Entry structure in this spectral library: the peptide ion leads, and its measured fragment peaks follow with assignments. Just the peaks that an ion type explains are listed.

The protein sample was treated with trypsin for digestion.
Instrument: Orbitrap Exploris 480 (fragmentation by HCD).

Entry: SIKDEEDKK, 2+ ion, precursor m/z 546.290
129.10;1000 "y1-H2O"
173.13;905 "a2"
891.45;558 "y7"
763.35;473 "y6"
446.23;427 "y7(2+)"
275.21;359 "y2"
147.11;253 "y1"
817.36;225 "b7"
745.34;205 "y6-H2O"
648.32;129 "y5"
201.12;123 "b2"
130.09;121 "y1-NH3"
437.72;110 "y7-NH3(2+)"
537.28;90 "precursor-H2O(2+)"
945.46;84 "b8"
444.25;78 "b4"
502.76;75 "y8(2+)"
873.43;71 "y7-H2O"
244.13;68 "internal KD"
437.22;58 "y7-H2O(2+)"
519.28;56 "y4"
390.24;54 "y3"
573.29;39 "b5"
874.42;38 "y7-NH3"
502.21;36 "internal KDEE"
257.20;35 "y2-H2O"
373.17;31 "y6-H2O(2+)"
258.18;27 "y2-NH3"
630.31;22 "y5-H2O"
101.11;20 "K immonium"
493.76;19 "y8-H2O(2+)"
374.12;19 "internal DEE"
242.19;19 "internal IK"
245.08;18 "internal DE"
372.22;17 "y3-H2O"
Posterior probability: 90%

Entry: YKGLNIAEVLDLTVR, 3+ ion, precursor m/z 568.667
603.35;1000 "y5"
716.43;614 "y6"
889.48;347 "b8"
815.51;344 "y7"
488.32;320 "y4"
944.56;309 "y8"
375.24;275 "y3"
689.40;243 "b6"
988.56;198 "b9"
559.29;118 "b5-NH3"
Posterior probability: 99%

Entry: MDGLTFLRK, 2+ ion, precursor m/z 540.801
664.42;1000 "y5"
949.55;709 "y8"
834.53;698 "y7"
104.05;559 "M immonium"
304.10;486 "b3"
563.37;343 "y4"
247.08;304 "b2"
417.77;274 "y7(2+)"
129.10;206 "y1-H2O"
219.08;158 "a2"
143.12;157 "internal GL-CO"
475.28;156 "y8(2+)"
120.08;128 "F immonium"
416.30;114 "y3"
777.50;107 "y6"
531.79;79 "precursor-H2O(2+)"
931.55;79 "y8-H2O"
147.11;72 "y1"
303.22;69 "y2"
332.71;63 "y5(2+)"
171.11;55 "internal GL"
647.40;50 "y5-NH3"
466.27;45 "y8-H2O(2+)"
518.31;45 "internal TFLR"
932.53;45 "y8-NH3"
254.15;44 "internal GLT-H2O"
408.76;42 "y7-H2O(2+)"
130.09;42 "y1-NH3"
646.41;40 "y5-H2O"
389.26;39 "y6(2+)"
286.14;36 "internal DGL"
272.16;31 "internal GLT"
Posterior probability: 99%